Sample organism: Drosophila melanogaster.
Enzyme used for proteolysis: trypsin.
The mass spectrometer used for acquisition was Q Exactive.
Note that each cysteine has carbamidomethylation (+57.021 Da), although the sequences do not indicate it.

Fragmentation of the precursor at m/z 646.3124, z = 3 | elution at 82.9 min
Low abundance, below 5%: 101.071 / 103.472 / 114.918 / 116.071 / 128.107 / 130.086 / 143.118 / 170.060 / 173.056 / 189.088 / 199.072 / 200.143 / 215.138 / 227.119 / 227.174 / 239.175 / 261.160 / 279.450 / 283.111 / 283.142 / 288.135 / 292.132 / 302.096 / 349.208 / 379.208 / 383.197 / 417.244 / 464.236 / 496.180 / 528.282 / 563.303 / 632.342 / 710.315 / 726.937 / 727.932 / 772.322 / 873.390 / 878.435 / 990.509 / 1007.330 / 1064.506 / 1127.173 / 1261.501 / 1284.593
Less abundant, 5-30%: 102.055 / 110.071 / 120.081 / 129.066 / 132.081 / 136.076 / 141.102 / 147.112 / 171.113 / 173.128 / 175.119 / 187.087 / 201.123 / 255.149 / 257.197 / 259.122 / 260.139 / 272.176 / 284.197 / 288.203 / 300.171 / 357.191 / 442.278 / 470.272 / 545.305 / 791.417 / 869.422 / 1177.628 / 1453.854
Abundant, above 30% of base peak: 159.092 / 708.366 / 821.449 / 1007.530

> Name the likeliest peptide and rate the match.
TWLDHGYWSDLVDTTK
Posterior probability: 0.90

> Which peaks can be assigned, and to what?
147.112 (y1+) | 349.208 (y3+) | 464.236 (y4+) | 563.303 (y5+) | 791.417 (y7+) | 878.435 (y8+) | 1064.506 (y9+) | 1284.593 (y11+) | 288.135 (b2+) | 710.315 (b6+) | 873.390 (b7+) | 130.086 (y1-NH3+) | 116.071 (y2-NH3++) | 260.139 (a2+) | 110.071 (Imm-H) | 136.076 (Imm-Y) | 159.092 (Imm-W)

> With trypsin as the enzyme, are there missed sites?
Missed sites: 0.

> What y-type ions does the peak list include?
y1, y3, y4, y5, y7, y8, y9 and y11.

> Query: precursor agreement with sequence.
The expected m/z is 646.3074, making the error +7.8 ppm.